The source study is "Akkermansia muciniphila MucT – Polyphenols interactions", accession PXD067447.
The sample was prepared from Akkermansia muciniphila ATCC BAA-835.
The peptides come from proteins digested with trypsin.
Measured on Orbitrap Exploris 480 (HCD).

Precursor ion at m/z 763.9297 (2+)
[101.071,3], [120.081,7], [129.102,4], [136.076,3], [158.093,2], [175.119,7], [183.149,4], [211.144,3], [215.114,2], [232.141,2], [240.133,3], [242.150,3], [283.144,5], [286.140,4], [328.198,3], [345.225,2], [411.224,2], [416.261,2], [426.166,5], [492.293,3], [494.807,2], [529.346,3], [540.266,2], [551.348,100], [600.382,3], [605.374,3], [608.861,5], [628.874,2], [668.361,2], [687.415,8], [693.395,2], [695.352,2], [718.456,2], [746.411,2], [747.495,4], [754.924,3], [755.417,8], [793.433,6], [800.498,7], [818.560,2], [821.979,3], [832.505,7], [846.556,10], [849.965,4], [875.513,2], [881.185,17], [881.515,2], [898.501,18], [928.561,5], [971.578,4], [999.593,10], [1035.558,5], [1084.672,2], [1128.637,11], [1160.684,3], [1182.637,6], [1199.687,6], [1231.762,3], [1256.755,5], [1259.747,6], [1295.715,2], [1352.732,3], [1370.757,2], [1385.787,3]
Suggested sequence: FYDIRNLLFLGR
ID confidence: very high, 99%
Competing matches: none
Calculated mass: 1525.8405 Da
Mass error: +2.8 ppm
Share of listed intensity explained: 54%
Bonds covered: 10 of 11
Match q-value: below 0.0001
Protein: ROK family protein (Amuc_0590, B2UPF0)
Position in protein: 397-408
Observed mass: 1525.845 Da
Stretches of unproven order: F1-Y2
Matched peaks:
551.35 y9++
755.42 precursor-NH3++
175.12 y1+
832.51 y7+
120.08 Imm-F
1199.69 y10-NH3+
1182.64 b9+
608.86 y10++
283.14 a2+
1035.56 b8+
426.17 b3+
971.58 y8-NH3+
1352.73 b11+
605.37 y5+
136.08 Imm-Y
492.29 y4+
754.92 precursor-H2O++
328.20 y3-NH3+
215.11 y2-NH3+
345.23 y3+
1295.72 b10+
695.35 b5+
232.14 y2+
158.09 y1-NH3+
494.81 y8++
718.46 y6+
1084.67 y9-NH3+
668.36 b11-NH3++
Probable co-eluting peptide: GDIQPGIRLPLVPLAEEKEAQLSALLQR (4+), giving b3+ 286.14, y3+ 416.26, y4+ 529.35, y5+ 600.38, y6+ 687.42, y7+ 800.50, y8+ 928.56, y9+ 999.59, y10+ 1128.64, b11+ 1160.68, b12+ 1259.75